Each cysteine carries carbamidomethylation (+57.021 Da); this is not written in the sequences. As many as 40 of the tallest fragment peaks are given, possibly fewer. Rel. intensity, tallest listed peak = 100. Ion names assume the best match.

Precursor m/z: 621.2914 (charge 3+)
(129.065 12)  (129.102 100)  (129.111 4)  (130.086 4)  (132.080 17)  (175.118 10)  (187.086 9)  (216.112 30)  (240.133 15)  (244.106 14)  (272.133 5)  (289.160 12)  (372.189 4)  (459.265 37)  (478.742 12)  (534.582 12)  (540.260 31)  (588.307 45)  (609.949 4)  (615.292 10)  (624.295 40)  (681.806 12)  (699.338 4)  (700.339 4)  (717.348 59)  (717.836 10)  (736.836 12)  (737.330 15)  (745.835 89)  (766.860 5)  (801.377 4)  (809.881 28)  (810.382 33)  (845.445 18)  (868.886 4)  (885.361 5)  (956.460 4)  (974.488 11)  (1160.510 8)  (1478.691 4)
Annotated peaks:
175.118: y1 +R
289.160: y2 +N
459.265: y4 +GI
588.307: y5 +E
717.348: y6 +E
845.445: y7 +K
974.488: y8 +E
624.295: y11^2 +SGE
681.806: y12^2 +D
745.835: y14^2 +GA
809.881: y15^2 +K
540.260: y15^3
372.189: b4
272.133: y2-17
699.338: y6-18
478.742: y8-18^2
736.836: y14-18^2
737.330: y14-17^2
801.377: y15-17^2
129.065: GA internal
810.382: y15^2 M+1
Potential peptides:
1. GGEKGADSGEEKEEGINR [0.90]
Molecular formula: C73H120N24O33
Precursor mass error: +4.0 ppm
Intensity explained: 65%
Bond coverage: 11 of 17
From protein: Protein PBDC1 (PBDC1, Q9BVG4)
Position in protein: 190-207
Species: Homo sapiens
Measured neutral mass: 1860.852 Da
Stretches of unproven order: G1-E3, G5-A6, S8-E10, G15-I16

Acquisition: Species of origin: Homo sapiens. Precursors were fragmented using HCD.